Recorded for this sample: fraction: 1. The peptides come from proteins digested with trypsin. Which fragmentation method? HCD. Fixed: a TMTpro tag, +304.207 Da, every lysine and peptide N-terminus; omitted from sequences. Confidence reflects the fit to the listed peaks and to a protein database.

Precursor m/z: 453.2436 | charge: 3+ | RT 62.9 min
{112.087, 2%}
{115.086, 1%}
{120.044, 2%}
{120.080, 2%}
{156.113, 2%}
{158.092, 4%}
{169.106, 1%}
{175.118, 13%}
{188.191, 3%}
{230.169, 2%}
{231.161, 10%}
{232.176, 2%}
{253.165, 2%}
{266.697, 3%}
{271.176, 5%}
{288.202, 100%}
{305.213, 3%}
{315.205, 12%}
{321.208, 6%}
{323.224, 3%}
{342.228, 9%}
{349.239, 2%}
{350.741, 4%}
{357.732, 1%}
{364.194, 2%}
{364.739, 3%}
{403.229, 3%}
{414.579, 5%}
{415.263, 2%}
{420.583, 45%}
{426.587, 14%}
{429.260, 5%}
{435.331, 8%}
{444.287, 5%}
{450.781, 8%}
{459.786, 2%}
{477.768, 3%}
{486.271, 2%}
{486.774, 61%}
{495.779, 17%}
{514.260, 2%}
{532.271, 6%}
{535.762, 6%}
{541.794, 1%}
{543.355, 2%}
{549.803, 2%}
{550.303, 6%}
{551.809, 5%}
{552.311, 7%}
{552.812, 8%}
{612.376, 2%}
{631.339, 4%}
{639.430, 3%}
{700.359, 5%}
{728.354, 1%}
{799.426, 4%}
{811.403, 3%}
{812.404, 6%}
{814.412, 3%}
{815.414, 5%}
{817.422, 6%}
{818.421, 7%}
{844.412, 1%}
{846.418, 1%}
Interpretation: RVS[+79.9663]VEDLR, very high
Mods: phosphorylation on S3
Formula: C48[13C]7H98N15[15N]2O20P
Monoisotopic mass: 1356.7087 Da
Precursor mass error: +0.2 ppm
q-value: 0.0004
Measured neutral mass: 1356.709 Da
Order not shown by the fragments: V2-S3
Annotation:
288.20: y2
486.77: b6-H3PO4++
420.58: parent-H3PO4+++
175.12: y1
315.21: b3-H3PO4++
231.16: b1++
532.27: y4
535.76: b6++
700.36: y6-H3PO4
271.18: y2-NH3
429.26: b5-H3PO4++
631.34: y5
158.09: y1-NH3
799.43: y7-H3PO4
364.74: b4-H3PO4++
403.23: y3
305.21: whole tag
543.36: b2-NH3
112.09: R-NH3 immonium
364.19: b3++
514.26: y4-H2O